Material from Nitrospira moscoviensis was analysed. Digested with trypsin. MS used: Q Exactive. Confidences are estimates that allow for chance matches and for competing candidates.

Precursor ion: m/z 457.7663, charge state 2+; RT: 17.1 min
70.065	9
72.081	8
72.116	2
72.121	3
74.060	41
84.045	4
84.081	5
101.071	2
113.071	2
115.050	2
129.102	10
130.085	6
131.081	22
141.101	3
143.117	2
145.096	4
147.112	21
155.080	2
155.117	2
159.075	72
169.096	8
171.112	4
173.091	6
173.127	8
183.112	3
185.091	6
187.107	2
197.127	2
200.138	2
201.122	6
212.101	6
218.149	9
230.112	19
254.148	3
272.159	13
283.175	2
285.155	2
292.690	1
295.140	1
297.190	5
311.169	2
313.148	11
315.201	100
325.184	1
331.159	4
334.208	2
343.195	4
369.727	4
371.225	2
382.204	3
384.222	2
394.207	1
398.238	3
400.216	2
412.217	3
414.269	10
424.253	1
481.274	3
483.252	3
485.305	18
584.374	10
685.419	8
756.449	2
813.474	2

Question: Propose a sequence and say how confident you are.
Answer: TGATVAVPAK
Probability correct: 99%

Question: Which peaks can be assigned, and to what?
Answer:
70.065,immonium P
72.081,immonium V
74.060,a1
84.081,immonium K-NH3
129.102,y1-H2O
130.085,y1-NH3
131.081,a2
141.101,internal PA-CO
143.117,internal VA-CO
145.096,internal AT-CO
147.112,y1
155.080,internal AT-H2O
159.075,b2
169.096,internal PA
171.112,internal VA
173.091,internal AT
197.127,internal VP
200.138,y2-H2O
201.122,y2-NH3
212.101,b3-H2O
218.149,y2
230.112,b3
254.148,internal ATV-H2O
272.159,internal ATV
292.690,y6(2+)
297.190,y3-H2O
313.148,b4-H2O
315.201,y3
331.159,b4
334.208,y7-H2O(2+)
343.195,internal ATVA
369.727,y8-H2O(2+)
371.225,internal TVAV
398.238,y9-H2O(2+)
412.217,b5-H2O
414.269,y4
483.252,b6-H2O
485.305,y5
584.374,y6
685.419,y7
813.474,y9

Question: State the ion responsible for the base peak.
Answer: The ion y3 accounts for m/z 315.201: the last 3 residues (PAK), charge 1+.

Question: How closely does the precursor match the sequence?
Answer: -5.7 ppm, based on a calculated m/z of 457.7689.

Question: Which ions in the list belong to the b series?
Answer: b2, b3 and b4.

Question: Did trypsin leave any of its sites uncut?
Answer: Missed sites: 0.